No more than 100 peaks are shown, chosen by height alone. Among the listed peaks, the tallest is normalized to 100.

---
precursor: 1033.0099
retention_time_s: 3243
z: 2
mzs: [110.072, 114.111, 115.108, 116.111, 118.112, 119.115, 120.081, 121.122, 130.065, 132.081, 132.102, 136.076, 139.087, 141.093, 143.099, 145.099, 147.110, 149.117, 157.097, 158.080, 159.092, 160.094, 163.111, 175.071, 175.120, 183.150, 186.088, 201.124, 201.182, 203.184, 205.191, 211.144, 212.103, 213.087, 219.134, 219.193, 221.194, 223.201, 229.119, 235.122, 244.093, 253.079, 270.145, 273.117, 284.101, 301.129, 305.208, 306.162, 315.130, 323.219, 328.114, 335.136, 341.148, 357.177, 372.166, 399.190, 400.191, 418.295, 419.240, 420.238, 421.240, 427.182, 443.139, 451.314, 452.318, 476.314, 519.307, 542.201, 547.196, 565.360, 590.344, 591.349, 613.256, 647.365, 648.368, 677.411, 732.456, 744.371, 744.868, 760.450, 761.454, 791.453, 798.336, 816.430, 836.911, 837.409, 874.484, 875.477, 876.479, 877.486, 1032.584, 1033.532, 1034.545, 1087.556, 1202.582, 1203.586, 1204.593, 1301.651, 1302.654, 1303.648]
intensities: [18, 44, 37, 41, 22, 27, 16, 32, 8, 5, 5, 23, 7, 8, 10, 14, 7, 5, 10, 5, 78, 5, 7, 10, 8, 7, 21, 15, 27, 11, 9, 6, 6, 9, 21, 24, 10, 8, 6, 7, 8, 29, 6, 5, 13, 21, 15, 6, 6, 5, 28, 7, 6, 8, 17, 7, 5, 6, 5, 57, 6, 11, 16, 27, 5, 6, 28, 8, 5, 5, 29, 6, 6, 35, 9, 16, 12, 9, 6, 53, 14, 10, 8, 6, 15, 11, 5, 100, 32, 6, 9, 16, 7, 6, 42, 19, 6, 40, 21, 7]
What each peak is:
875.477 → b6
159.092 → immonium W
420.238 → b1
760.450 → b5
114.111 → reporter ion
1202.582 → b9
116.111 → reporter ion
1301.651 → b10
115.108 → reporter ion
647.365 → b4
121.122 → reporter ion
876.479 → b6 iso1
590.344 → b3
519.307 → b2
328.114 → internal DPD
119.115 → reporter ion
118.112 → reporter ion
1302.654 → b10 iso1
186.088 → internal NA
219.134 → y2
301.129 → internal WN
1203.586 → b9 iso1
372.166 → internal WNA
443.139 → internal DPDD
201.124 → y2-H2O
761.454 → b5 iso1
732.456 → a5
427.182 → internal PDDV
175.071 → internal SS
213.087 → internal DP
648.368 → b4 iso1
357.177 → internal AGID
1303.648 → b10 iso2
877.486 → b6 iso2
1204.593 → b9 iso2
1087.556 → b8
591.349 → b3 iso1
421.240 → b1 iso1
306.162 → y3
229.119 → internal ID
132.102 → y1
160.094 → immonium W iso1
273.117 → internal NAS
Rank 1: [iTRAQ8plex]-DVAGIDPDDVWNASSSL
Match probability: 99%
Other contenders: none found
Calculated monoisotopic mass: 2063.9954 Da
Error: +4.8 ppm
Intensity explained: 64%
Order not shown by the fragments: P7-D8, W11-S14

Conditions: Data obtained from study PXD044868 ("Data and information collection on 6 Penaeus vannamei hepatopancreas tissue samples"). Source species: Penaeus vannamei. Enzyme: trypsin. Spectra from Q Exactive HF.